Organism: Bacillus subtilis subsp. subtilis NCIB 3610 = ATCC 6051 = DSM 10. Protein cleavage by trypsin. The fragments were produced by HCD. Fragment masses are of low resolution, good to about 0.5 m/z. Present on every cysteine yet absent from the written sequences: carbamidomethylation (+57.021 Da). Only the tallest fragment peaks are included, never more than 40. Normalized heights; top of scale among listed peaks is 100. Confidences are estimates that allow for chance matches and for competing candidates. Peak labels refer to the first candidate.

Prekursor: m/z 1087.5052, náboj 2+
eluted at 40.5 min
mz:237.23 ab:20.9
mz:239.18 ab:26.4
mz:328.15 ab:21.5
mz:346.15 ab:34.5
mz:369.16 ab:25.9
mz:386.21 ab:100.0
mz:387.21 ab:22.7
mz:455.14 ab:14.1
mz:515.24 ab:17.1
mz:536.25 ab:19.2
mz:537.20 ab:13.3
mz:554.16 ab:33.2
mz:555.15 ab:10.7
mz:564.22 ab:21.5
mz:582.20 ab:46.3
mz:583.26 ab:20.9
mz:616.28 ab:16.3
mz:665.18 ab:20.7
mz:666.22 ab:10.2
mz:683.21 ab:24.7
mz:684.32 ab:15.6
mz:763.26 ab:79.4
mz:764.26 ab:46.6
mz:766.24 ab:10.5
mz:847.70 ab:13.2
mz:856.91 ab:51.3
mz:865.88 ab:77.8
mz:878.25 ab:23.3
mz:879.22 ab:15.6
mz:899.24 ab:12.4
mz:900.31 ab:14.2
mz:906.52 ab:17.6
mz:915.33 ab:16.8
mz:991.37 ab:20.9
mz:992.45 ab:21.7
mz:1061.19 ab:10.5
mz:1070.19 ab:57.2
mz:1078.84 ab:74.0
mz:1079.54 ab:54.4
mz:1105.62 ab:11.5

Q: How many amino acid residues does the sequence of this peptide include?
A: 19 residues in total.

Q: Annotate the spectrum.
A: 328.15 is b3-18, 346.15 is b3, 369.16 is y3-17, 386.21 is y3, 387.21 is y3+i, 515.24 is y4, 554.16 is a5, 564.22 is b5-18, 582.20 is b5, 583.26 is b5+i, 616.28 is y5, 665.18 is b6-18, 666.22 is b6-18+i, 683.21 is b6, 763.26 is y6, 764.26 is y6+i, 766.24 is b7-18, 865.88 is y15(2+), 878.25 is y7, 879.22 is y7+i, 899.24 is b8, 915.33 is y16(2+), 991.37 is y8, 1078.84 is precursor-18(2+)

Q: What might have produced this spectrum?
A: ETDVHTTDGNILDFTEPNR - high

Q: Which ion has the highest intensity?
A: Assignment for m/z 386.21: y3, i.e. the last 3 residues (PNR), charge 1+.

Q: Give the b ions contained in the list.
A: b3, b5, b6 and b8.